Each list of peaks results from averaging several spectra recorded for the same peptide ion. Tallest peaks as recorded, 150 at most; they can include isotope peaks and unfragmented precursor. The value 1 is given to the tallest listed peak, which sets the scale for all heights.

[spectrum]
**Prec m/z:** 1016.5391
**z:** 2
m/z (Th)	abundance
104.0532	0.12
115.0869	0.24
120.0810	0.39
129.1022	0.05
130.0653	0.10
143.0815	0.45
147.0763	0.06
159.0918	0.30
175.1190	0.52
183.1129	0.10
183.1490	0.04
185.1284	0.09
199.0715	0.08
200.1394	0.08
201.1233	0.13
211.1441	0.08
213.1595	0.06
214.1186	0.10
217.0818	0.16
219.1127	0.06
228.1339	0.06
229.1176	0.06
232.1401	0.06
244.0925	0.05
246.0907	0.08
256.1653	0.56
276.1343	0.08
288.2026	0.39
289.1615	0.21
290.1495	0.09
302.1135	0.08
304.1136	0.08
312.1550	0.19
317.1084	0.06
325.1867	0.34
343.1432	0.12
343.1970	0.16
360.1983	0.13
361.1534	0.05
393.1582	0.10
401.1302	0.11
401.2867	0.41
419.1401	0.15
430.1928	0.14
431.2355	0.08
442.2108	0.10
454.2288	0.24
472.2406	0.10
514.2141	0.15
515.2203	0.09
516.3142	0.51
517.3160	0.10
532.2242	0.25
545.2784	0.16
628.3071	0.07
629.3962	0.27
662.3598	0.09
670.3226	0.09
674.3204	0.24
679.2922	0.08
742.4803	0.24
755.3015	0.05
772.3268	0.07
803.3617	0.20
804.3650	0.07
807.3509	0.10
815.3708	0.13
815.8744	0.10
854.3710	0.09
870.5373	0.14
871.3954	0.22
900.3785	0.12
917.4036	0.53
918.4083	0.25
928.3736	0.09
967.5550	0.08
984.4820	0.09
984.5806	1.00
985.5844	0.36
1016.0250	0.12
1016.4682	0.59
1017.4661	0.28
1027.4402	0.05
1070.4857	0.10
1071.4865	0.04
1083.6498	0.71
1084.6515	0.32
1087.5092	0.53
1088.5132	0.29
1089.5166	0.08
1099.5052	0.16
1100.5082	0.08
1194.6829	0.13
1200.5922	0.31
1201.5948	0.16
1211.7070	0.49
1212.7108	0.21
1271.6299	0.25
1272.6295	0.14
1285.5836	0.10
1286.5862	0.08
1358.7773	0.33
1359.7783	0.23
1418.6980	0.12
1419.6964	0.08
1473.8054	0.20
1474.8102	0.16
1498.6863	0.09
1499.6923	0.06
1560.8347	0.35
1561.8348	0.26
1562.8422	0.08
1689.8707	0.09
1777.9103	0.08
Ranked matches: {"[+43.0058]-VLSESDFQVNQLLDILR": 0.99}
Modifications: carbamylation on the N-terminus
Elemental formula: C89H146N24O30
Theoretical neutral mass: 2031.0637 Da
Matched intensity: 55%
From protein: Nucleotide-binding protein YajQ (yajQ, P0A8E7)
Organism: Escherichia coli
Labelled peaks:
m/z 115.09: a1
m/z 120.08: imm. F
m/z 143.08: b1
m/z 175.12: y1
m/z 183.11: int(LS-H2O)
m/z 199.07: int(SE-H2O)
m/z 200.14: int(QV-CO)
m/z 201.12: int(LS)
m/z 214.12: int(VN)
m/z 217.08: int(SE)
m/z 228.13: int(QV)
m/z 229.12: int(LD)
m/z 256.17: b2
m/z 276.13: int(FQ)
m/z 288.20: y2
m/z 304.11: int(SES)
m/z 325.19: b3-H2O
m/z 343.20: b3
m/z 401.29: y3
m/z 419.14: int(SESD)
m/z 454.23: b4-H2O
m/z 472.24: b4
m/z 516.31: y4
m/z 517.32: y4 M+1
m/z 629.40: y5
m/z 742.48: y6
m/z 803.36: b7-H2O
m/z 804.37: b7-H2O M+1
m/z 870.54: y7
m/z 967.56: y8-NH3
m/z 984.58: y8
m/z 985.58: y8 M+1
m/z 1083.65: y9
m/z 1084.65: y9 M+1
m/z 1194.68: y10-NH3
m/z 1211.71: y10
m/z 1212.71: y10 M+1
m/z 1358.78: y11
m/z 1359.78: y11 M+1
m/z 1473.81: y12
m/z 1474.81: y12 M+1
m/z 1560.83: y13
m/z 1561.83: y13 M+1
m/z 1562.84: y13 M+2
m/z 1689.87: y14

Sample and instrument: The sample is from Escherichia coli. Fragmentation technique: HCD.